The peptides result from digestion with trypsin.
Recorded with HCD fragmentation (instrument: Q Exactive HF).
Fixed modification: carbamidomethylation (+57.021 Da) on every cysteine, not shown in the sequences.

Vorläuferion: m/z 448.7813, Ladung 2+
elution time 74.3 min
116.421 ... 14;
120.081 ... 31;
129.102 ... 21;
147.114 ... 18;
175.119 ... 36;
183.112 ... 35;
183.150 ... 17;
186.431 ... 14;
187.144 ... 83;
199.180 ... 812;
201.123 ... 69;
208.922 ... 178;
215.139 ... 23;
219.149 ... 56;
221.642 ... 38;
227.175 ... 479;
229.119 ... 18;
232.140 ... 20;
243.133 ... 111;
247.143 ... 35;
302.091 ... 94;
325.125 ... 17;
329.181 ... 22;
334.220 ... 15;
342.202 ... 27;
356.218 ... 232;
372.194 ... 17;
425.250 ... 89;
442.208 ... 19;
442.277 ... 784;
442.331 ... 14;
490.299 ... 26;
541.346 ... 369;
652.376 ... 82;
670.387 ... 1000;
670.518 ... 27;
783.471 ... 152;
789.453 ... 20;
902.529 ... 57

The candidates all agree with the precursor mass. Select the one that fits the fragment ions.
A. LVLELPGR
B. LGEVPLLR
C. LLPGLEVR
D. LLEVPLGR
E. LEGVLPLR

LLEVPLGR (D). Matched b and y ions per candidate: 5 for A, 2 for B, 4 for C, 9 for D and 3 for E.

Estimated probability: 99%
Labelled peaks:
- 175.119: y1
- 199.180: a2
- 201.123: internal EV-CO
- 215.139: internal LE-CO
- 221.642: y4^2
- 227.175: b2
- 229.119: internal EV
- 232.140: y2
- 243.133: internal LE
- 342.202: internal LEV
- 356.218: b3
- 425.250: y4-NH3
- 442.277: y4
- 541.346: y5
- 652.376: y6-H2O
- 670.387: y6
- 783.471: y7